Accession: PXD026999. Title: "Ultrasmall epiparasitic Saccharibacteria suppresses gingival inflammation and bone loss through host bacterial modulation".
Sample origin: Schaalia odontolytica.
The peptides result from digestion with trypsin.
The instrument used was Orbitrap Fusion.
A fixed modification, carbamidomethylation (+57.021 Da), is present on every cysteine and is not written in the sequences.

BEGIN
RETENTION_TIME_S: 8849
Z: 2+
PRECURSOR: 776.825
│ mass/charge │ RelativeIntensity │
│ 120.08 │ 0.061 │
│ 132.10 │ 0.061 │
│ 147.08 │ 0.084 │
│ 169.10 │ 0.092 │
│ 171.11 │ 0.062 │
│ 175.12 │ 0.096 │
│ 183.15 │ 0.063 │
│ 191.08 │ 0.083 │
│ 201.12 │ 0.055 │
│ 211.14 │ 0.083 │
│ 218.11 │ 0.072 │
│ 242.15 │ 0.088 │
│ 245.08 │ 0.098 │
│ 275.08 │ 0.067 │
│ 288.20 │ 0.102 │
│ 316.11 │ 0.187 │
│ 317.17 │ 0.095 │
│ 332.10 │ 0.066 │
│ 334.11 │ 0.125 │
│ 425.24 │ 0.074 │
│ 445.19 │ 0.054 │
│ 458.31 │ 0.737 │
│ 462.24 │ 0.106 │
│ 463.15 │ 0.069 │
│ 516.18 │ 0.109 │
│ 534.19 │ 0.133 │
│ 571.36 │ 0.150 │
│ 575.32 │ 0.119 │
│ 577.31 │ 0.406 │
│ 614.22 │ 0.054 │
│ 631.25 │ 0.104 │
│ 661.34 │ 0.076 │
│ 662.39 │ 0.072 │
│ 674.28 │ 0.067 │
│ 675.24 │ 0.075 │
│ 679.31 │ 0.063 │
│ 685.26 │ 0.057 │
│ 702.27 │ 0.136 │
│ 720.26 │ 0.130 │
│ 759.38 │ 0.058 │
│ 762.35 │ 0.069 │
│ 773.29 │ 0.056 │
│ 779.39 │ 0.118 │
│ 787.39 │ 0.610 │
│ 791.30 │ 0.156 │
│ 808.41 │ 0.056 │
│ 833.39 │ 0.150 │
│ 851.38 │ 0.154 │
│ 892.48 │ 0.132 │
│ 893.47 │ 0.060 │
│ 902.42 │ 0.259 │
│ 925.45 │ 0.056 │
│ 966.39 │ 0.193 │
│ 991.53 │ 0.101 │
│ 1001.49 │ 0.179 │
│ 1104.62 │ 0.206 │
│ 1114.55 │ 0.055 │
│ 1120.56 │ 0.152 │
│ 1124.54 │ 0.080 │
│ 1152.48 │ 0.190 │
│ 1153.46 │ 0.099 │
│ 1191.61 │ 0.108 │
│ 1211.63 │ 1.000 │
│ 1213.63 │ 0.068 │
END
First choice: SMDEAWAGENCGLL (0.99)
Modifications: only the fixed ones | Intensity explained: 16% | Bonds covered: 7 of 13 | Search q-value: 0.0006 | Protein: Elongation factor Tu (tuf, A0A6N2SEV4) | Residues: 267-280 | Taxon: Schaalia odontolytica | Cleavage: one end was not made by the enzyme | Stretches of unproven order: S1-D3, G8-N10, C11-L13
Fragment ions: 132.10 -> y1; 191.08 -> a2; 334.11 -> b3; 462.24 -> y4; 463.15 -> b4; 516.18 -> b5-18; 534.19 -> b5; 702.27 -> b6-18; 720.26 -> b6; 762.35 -> y7; 773.29 -> b7-18; 791.30 -> b7; 833.39 -> y8